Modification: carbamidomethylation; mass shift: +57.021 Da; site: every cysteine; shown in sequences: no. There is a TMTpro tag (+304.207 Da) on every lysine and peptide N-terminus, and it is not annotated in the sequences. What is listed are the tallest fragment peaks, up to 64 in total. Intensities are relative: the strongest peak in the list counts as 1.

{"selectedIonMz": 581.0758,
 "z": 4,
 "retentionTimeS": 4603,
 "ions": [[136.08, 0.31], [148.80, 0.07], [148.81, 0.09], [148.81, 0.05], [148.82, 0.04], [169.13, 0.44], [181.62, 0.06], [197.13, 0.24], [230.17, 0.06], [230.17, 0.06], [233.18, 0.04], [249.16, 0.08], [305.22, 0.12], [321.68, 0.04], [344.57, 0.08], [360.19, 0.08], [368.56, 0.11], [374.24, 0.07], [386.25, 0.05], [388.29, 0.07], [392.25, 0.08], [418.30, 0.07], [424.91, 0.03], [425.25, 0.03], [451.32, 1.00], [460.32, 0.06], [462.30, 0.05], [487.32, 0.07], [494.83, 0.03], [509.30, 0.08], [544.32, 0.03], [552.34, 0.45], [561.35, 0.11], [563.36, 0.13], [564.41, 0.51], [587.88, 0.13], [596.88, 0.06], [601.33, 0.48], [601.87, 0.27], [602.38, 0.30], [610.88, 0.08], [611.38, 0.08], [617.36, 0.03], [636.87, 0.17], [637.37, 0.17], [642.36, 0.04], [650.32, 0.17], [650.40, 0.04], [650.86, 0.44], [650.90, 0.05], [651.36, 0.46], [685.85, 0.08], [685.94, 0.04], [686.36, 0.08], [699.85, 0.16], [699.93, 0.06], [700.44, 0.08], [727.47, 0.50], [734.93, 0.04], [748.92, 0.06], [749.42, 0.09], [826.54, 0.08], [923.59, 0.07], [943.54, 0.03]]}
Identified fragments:
y1+ 451.32
y2+ 564.41
y3+ 727.47
y4+ 826.54
y5+ 923.59
y5++ 462.30
y10+++ 617.36
b3++ 509.30
b5++ 650.32
b6++ 699.85
b2-H3PO4+ 487.32
b3-H3PO4++ 460.32
b5-H3PO4++ 601.33
b6-H3PO4++ 650.86
b8-H3PO4++ 748.92
int VP-CO 169.13
int VP 197.13
int PVY 360.19
imm(Y) 136.08
tag ion 305.22
b6-H3PO4++ iso1 651.36
b8-H3PO4++ iso1 749.42
Candidates:
1. S(ph)IKS(ph)DVPVYLK, high
Modified residues: phosphorylation on S1 and phosphorylation on S4; Elemental formula: C82[13C]21H174N16[15N]6O32P2; Theoretical neutral mass: 2320.2666 Da; Precursor error: +3.2 ppm; Bonds covered: 8 of 10; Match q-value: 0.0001; Source protein: Centrosomal protein of 170 kDa (Cep170, Q6A065); Protein's organism: Mus musculus; Precursor neutral mass: 2320.274 Da

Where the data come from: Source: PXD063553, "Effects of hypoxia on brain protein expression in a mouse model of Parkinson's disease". Organism(s): Mus musculus. The sample: strain: C57BL/6J; material: substantia nigra; extract: phosphopeptide enrichment (Fe-NTA); method: TMTpro multiplex, Orbitrap LC-MS/MS; mixed conditions: alpha-synuclein monomer or preformed fibril injection, normoxia (21% oxygen) or hypoxia (11% oxygen). Digestion: trypsin. Note that fragmentation was by HCD.